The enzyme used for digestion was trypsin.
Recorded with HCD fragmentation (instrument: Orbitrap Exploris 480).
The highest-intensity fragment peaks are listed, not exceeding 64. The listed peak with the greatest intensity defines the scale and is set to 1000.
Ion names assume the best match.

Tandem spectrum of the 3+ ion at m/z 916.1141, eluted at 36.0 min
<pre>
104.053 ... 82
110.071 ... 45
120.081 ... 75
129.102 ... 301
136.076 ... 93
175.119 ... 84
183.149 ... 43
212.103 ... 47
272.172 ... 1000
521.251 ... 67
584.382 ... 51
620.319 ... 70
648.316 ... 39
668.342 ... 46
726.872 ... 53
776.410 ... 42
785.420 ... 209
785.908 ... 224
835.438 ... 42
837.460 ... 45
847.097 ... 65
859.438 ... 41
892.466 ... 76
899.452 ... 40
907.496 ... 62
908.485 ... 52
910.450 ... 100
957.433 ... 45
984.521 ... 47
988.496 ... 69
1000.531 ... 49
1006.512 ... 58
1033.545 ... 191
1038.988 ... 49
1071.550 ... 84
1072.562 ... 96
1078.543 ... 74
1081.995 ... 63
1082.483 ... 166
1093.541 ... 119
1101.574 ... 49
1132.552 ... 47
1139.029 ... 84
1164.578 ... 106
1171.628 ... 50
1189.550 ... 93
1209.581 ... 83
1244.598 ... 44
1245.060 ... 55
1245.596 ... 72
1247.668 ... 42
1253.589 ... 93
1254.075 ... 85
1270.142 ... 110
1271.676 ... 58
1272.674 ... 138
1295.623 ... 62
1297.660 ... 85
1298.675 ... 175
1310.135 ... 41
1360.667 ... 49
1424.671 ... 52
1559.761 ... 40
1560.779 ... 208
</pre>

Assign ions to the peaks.
imm(M) at 104.053, imm(Y) at 136.076, y1 at 175.119, y4 at 521.251, b5 at 584.382, y5 at 620.319, y12²⁺ at 648.316, y7 at 835.438, y8 at 892.466, y9-H2O at 988.496, y9 at 1006.512, b9 at 1078.543, y19²⁺ at 1081.995, y10 at 1093.541, y11 at 1164.578, b10 at 1209.581, y12 at 1295.623, y13 at 1424.671

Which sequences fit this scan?
KIQTLSYDEMLEMASNGSKVMQSR (confidence 0.99)